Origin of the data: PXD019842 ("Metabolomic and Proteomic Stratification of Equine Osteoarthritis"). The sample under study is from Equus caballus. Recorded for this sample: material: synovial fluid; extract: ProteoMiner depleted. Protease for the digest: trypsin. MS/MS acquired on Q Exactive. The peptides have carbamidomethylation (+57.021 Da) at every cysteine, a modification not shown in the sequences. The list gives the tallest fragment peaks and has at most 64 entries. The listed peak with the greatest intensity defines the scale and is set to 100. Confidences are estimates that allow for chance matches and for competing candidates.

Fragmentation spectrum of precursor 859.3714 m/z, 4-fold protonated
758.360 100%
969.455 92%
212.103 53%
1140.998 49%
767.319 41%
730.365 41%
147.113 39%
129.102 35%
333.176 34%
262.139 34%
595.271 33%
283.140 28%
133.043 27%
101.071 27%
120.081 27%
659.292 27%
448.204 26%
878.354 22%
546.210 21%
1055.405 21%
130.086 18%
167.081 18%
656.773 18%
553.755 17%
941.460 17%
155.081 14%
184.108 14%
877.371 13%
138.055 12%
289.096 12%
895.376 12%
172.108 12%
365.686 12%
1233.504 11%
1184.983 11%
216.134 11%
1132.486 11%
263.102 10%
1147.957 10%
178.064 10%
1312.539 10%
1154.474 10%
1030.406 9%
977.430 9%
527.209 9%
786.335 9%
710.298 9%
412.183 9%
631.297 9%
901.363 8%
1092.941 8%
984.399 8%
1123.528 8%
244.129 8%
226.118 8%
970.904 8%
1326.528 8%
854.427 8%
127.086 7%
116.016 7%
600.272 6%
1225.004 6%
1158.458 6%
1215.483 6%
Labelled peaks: imm(Q) at 101.071 | imm(F) at 120.081 | int. PG-CO at 127.086 | y1-H2O at 129.102 | y1-NH3 at 130.086 | imm(C(cam)) at 133.043 | y1 at 147.113 | int. PG at 155.081 | int. PN-CO at 184.108 | int. PN at 212.103 | y2-H2O at 244.129 | y2 at 262.139 | int. DF at 263.102 | int. PGQ at 283.140 | int. CQ at 289.096 | y3 at 333.176 | int. PGQE at 412.183 | y4 at 448.204 | int. PGQED at 527.209 | b4 at 546.210 | b10-NH3++ at 553.755 | y5 at 595.271 | a5 at 631.297 | b5 at 659.292 | y6 at 710.298 | a6 at 730.365 | b6 at 758.360 | y7 at 767.319 | y16++ at 877.371 | y8-NH3 at 878.354 | y8 at 895.376 | a8 at 941.460 | b8 at 969.455 | y9 at 1055.405 | b10 at 1123.528 | b21-NH3++ at 1132.486 | b21++ at 1140.998 | y21-NH3++ at 1147.957 | y10 at 1154.474 | y22++ at 1184.983 | y23-NH3++ at 1225.004 | y23++ at 1233.504 | y12 at 1326.528
Proposed sequence: DNCRLVPNPGQEDADRDGVGDVCQGDFDADK
Match confidence: 0.99
Alternative assignments: nothing close
Theoretical neutral mass: 3433.4535 Da
Precursor error: +0.9 ppm
Cleavages seen: 18 of 30
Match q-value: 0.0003
Source protein: Cartilage oligomeric matrix protein (COMP, F6U3D3)
Protein positions: 486-516
Protein's organism: Equus caballus